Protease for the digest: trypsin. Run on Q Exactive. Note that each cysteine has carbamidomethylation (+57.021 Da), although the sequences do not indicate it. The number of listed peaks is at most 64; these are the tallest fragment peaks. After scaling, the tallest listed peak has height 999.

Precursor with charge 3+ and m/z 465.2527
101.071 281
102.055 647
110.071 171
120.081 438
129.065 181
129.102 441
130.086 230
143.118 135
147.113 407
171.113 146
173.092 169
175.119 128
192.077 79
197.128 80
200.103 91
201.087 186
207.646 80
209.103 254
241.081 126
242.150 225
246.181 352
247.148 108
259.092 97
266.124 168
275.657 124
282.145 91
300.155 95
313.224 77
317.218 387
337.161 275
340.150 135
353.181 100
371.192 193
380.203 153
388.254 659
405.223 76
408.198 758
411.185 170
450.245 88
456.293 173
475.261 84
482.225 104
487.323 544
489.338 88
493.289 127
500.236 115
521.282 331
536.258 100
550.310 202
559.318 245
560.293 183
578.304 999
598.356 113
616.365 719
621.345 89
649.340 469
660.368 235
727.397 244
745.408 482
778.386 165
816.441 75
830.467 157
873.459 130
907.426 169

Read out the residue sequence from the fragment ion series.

Precursor m/z 465.2527 at 3+ works out to 1392.736 Da neutral mass.

Beginning at water plus a proton (19.018), read the y ions from the C-terminus:
y1 147.113: +128.095 = K
y2 246.181: +99.068 = V
y3 317.218: +71.037 = A
y4 388.254: +71.036 = A
y5 487.323: +99.069 = V
y6 616.365: +129.042 = E
y7 745.408: +129.043 = E
y8 816.441: +71.033 = A
y9 873.459: +57.018 = G
Between the last y ion and the whole peptide (MH+): 520.28 = an unread stretch

b ions read from the N-terminal end; the starting point is a proton (1.007):
b2 209.103: +208.096 = perhaps A + H (order unknown)
b3 266.124: +57.021 = G
b4 337.161: +71.037 = A
b5 408.198: +71.037 = A
b6 521.282: +113.084 = L/I
b7 578.304: +57.022 = G
b8 649.340: +71.036 = A
b9 778.386: +129.046 = E
b10 907.426: +129.040 = E

So far the sequence reads {208.096}GAALGAEEVAAVK, with masses in place of the unread parts. Mass does not tell L from I, so L stands for either.

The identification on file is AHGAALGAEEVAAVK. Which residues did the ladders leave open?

AH weighs 208.096, for the gap of 208.096.
Whole peptide: calculated 1392.736 Da, measured 1392.736.

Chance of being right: 0.99
Fragment matches: y1 at 147.113, y2 at 246.181, y3 at 317.218, y4 at 388.254, y5 at 487.323, y6 at 616.365, y7 at 745.408, y8 at 816.441, y9 at 873.459, b2 at 209.103, b3 at 266.124, b4 at 337.161, b5 at 408.198, b6 at 521.282, b7 at 578.304, b8 at 649.340, b9 at 778.386, b10 at 907.426, y1-H2O at 129.102, y1-NH3 at 130.086, y6-H2O at 598.356, y7-H2O at 727.397, b7-H2O at 560.293, a5 at 380.203, a6 at 493.289, a7 at 550.310, a8 at 621.345, int GA-CO at 101.071, int GA at 129.065, int LG-CO at 143.118, int LG at 171.113, int AE-CO at 173.092, int GAA at 200.103, int AE at 201.087, int EE-H2O at 241.081, int ALG at 242.150, int EE at 259.092, int EVA-H2O at 282.145, int EVA at 300.155, int LGAE at 371.192, imm(E) at 102.055, imm(H) at 110.071